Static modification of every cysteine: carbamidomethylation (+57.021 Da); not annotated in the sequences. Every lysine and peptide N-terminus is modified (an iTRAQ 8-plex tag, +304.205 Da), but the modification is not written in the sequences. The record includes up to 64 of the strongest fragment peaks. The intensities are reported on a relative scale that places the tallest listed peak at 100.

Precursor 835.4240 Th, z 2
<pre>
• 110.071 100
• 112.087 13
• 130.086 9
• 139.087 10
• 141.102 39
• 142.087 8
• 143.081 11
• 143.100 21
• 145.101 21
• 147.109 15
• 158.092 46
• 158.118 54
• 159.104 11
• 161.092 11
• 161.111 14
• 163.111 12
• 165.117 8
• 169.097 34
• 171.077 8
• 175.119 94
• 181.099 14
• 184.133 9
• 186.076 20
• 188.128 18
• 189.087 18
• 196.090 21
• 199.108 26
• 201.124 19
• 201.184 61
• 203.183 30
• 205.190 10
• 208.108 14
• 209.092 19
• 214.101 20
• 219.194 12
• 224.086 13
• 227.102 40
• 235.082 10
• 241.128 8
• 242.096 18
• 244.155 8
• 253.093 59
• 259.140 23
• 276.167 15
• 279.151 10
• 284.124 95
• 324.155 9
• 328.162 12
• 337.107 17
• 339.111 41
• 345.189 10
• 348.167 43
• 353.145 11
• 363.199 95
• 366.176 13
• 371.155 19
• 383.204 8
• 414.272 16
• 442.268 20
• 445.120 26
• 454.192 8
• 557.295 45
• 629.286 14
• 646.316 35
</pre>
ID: HDLQPEPADSTR
Confidence: high, 99%
Modifications: only the fixed ones; Chemical formula: C63[13C]7H112N21[15N]O25; Precursor error: -2.4 ppm; Share of listed intensity explained: 41%; Bonds covered: 6 of 11; Source protein: Metal transporter (Cnnm3, D4ACK7); Residues: 613-624
Labelled peaks: 110.071 H immonium, 112.087 R-17 immonium, 158.092 y1-17, 175.119 y1, 259.140 y2-17, 276.167 y2, 284.124 PAD internal, 324.155 PEP internal, 345.189 y3-18, 363.199 y3, 371.155 PADS internal, 414.272 a1, 442.268 b1, 557.295 b2, 629.286 y6-17, 646.316 y6

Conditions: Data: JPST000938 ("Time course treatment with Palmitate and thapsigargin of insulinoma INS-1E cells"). Species of origin: Rattus rattus. Experimental condition: material: INS-1E insulinoma cells; strain: INS-1E. The proteins were cleaved with trypsin. Mass spectrometer LTQ Orbitrap Velos, fragmentation HCD.